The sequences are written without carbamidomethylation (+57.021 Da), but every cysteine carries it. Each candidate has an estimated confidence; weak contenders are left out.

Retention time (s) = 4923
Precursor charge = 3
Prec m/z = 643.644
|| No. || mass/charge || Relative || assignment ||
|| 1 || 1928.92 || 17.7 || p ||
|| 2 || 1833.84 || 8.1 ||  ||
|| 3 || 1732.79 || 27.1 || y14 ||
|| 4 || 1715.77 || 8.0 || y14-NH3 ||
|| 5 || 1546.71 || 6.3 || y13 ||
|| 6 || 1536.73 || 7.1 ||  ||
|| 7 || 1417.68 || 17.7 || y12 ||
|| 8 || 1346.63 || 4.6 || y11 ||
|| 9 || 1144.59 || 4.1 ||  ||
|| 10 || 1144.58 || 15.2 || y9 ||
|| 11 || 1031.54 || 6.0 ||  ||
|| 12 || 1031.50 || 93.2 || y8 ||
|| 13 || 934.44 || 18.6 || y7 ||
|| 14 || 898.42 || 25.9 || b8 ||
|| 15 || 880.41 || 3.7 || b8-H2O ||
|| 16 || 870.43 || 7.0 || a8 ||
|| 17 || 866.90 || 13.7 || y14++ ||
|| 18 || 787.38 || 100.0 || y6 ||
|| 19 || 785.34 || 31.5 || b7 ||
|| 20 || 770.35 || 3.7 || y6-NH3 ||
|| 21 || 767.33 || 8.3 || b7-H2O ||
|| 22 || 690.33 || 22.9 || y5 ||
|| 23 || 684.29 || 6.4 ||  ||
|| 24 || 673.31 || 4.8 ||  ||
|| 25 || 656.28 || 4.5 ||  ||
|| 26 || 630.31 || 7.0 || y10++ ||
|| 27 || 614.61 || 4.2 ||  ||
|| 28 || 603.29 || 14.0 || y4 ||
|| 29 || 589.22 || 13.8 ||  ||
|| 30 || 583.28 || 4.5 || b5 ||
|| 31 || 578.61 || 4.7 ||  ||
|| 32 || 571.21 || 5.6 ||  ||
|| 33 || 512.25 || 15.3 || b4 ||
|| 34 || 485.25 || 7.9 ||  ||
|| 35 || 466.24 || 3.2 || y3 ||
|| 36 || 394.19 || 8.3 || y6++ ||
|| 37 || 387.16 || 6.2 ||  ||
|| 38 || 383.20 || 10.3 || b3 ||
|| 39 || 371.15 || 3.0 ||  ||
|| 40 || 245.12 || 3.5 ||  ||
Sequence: PVWEASDLPFPSHYQR (firm)
Mods: none | Formula: C90H125N23O25 | Intensity explained: 84% | Bonds covered: 12 of 15 | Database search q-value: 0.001 | Protein match: Zona pellucida sperm-binding protein 4 (ZP4, Q9BH11) | Location: 401-416 | Measured neutral mass: 1927.910 Da | Peptide ends: one end was not made by the enzyme

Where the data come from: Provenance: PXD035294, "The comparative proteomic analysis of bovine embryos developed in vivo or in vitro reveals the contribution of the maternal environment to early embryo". Sample species: Bos taurus. Proteins were subjected to digestion with trypsin. Spectra from timsTOF.